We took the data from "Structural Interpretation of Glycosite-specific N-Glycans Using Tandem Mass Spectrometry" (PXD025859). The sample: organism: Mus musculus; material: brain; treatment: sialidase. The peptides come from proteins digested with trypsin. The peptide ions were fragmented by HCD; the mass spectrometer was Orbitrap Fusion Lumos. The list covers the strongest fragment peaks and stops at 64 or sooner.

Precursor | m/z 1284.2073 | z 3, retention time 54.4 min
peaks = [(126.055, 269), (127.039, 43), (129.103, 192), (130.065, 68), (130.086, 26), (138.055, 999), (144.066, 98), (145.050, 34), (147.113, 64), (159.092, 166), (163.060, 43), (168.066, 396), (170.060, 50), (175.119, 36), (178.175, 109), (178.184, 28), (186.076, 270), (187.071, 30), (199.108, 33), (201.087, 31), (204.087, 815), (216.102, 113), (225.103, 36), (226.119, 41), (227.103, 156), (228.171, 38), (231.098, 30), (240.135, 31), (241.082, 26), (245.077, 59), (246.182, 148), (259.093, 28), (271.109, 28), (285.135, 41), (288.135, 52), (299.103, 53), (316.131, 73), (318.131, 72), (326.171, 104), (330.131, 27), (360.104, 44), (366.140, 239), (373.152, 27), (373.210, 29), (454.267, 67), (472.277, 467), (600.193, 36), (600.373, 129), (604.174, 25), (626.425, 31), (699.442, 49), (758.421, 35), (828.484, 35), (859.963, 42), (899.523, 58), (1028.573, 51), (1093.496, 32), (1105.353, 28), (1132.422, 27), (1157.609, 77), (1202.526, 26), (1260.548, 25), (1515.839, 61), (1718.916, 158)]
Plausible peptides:
  WEGEDEDEDVKDNWDDDDDENKEEAEVKPEVK - good
Modifications: none
Formula: C160H232N40O71
Precursor mass error: +5.9 ppm
Share of listed intensity explained: 29%
Bonds covered: 13 of 31
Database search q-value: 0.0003
Neutral mass: 3849.600 Da
Ions assigned: 147.113: y1, 246.182: y2, 472.277: y4, 600.373: y5, 699.442: y6, 828.484: y7, 899.523: y8, 1028.573: y9, 1157.609: y10, 1202.526: y20^2, 316.131: b2, 373.152: b3, 1105.353: b9, 129.103: y1-18, 130.086: y1-17, 228.171: y2-18, 454.267: y4-18, 288.135: a2, 326.171: int. PEV, 330.131: int. EEA, 360.104: int. DED, 159.092: immonium W